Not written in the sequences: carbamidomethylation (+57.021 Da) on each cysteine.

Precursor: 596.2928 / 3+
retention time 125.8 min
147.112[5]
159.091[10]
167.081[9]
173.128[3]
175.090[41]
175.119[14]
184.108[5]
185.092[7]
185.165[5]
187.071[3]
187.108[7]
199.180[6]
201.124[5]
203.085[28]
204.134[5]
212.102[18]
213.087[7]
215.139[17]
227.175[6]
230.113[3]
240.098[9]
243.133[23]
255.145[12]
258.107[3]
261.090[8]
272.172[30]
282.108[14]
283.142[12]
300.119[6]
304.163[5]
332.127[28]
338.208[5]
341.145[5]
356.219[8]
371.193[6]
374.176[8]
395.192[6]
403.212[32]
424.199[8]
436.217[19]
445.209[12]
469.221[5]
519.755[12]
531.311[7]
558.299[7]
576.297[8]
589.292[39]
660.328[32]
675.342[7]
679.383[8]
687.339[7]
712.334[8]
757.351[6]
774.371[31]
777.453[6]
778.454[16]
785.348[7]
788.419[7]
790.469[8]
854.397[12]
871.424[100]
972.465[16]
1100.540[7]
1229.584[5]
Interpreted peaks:
* 175.12 = y1
* 272.17 = y2
* 403.21 = y3
* 589.29 = y4
* 660.33 = y5
* 774.37 = y6
* 871.42 = y7
* 436.22 = y7++
* 972.47 = y8
* 1100.54 = y9
* 1229.58 = y10
* 203.09 = b2
* 332.13 = b3
* 445.21 = b4
* 558.30 = b5
* 687.34 = b6
* 255.15 = y2-NH3
* 757.35 = y6-NH3
* 854.40 = y7-NH3
* 175.09 = a2
* 184.11 = int(PN-CO)
* 199.18 = int(LL-CO)
* 212.10 = int(PN)
* 215.14 = int(EL-CO)
* 227.18 = int(LL)
* 230.11 = int(QT)
* 240.10 = int(EQ-H2O)
* 243.13 = int(EL)
* 258.11 = int(EQ)
* 261.09 = int(ME)
* 283.14 = int(PNA)
* 338.21 = int(ELL-H2O)
* 356.22 = int(ELL)
* 371.19 = int(LEQ)
* 374.18 = int(MEL)
* 469.22 = int(PNAW)
* 159.09 = immonium W
Assignment: AMELLEQTPNAWMPR
Confidence: 99%
Mods: none
Error: +1.3 ppm
Bonds covered: 13 of 14
Neutral mass: 1785.857 Da

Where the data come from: The sample: organism: Bdellovibrio bacteriovorus; material: cells; extract: whole cell extract; method: Q Exactive, HCD, 120 min gradient. The protease used was trypsin. The method of fragmentation was HCD.